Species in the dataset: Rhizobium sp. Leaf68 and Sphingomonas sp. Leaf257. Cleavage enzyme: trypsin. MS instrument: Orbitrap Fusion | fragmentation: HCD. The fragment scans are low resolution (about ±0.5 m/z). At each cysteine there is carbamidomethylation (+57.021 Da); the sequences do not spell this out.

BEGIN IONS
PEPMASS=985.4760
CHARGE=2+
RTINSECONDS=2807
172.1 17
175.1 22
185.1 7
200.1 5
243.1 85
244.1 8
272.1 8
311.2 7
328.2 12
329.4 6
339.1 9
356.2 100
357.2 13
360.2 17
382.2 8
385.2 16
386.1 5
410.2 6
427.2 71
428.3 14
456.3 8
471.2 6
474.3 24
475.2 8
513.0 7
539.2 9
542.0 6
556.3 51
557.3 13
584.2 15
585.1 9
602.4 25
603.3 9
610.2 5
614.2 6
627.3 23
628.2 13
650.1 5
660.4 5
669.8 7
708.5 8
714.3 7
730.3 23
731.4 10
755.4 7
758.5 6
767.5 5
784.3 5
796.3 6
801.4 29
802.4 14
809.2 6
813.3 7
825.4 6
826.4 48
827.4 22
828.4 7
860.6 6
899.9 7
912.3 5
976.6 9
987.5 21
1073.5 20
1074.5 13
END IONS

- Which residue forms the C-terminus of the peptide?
  It is arginine (R).

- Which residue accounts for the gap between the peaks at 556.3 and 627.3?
  The difference is 71.0, which corresponds to alanine (A), residue mass 71.0.

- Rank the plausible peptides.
  (carb)-QALAEAQAASGQAQQNGQR (90%)

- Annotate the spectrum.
  356.2: b3
243.1: b2
427.2: b4
556.3: b5
826.4: b8
801.4: y7
602.4: y5
474.3: y4
627.3: b6
730.3: y6
175.1: y1
827.4: b8 13C
1073.5: y10
360.2: y3
172.1: b1
584.2: y5-H2O
802.4: y7 13C
428.3: b4 13C
357.2: b3 13C
557.3: b5 13C
1074.5: y10 13C
328.2: a3
731.4: y6 13C
603.3: y5 13C
976.6: precursor-H2O++
539.2: b5-NH3
339.1: b3-NH3
456.3: y4-H2O
475.2: y4 13C
899.9: y18++
755.4: b7
809.2: b8-NH3
410.2: b4-NH3
610.2: b6-NH3
784.3: y7-NH3
912.3: y8-NH3

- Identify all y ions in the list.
  y1, y3, y4, y5, y6, y7, y10 and y18.

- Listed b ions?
  b1, b2, b3, b4, b5, b6, b7 and b8.

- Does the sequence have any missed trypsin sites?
  No site was missed.

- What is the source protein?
  Lipoprotein (N4G62_18015, A0ABU5LVH3, Sphingomonas sanguinis), residues 57 to 75.